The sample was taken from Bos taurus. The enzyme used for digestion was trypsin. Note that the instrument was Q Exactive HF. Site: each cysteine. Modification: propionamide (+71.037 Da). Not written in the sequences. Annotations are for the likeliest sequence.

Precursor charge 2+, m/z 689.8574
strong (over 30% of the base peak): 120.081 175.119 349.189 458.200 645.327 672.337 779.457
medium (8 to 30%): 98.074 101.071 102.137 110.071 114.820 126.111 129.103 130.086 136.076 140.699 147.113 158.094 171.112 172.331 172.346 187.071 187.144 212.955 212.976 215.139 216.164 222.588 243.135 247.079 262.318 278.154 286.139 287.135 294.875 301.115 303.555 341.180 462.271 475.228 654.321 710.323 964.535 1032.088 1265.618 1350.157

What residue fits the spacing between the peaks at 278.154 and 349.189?
A residue mass of 71.037, that of alanine (A), matches the observed gap of 71.035.

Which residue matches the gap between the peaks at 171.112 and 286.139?
The gap equals 115.027 and corresponds to aspartate (D), which has a residue mass of 115.027.

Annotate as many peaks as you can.
349.189,y3
779.457,y7
120.081,imm F
147.113,y1
129.103,y1-H2O
286.139,b3
171.112,b2
1265.618,y12
130.086,y1-NH3
964.535,y9
101.071,imm Q
278.154,y2
462.271,y4

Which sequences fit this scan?
IGDEGQGFLIAMK - confident, 99%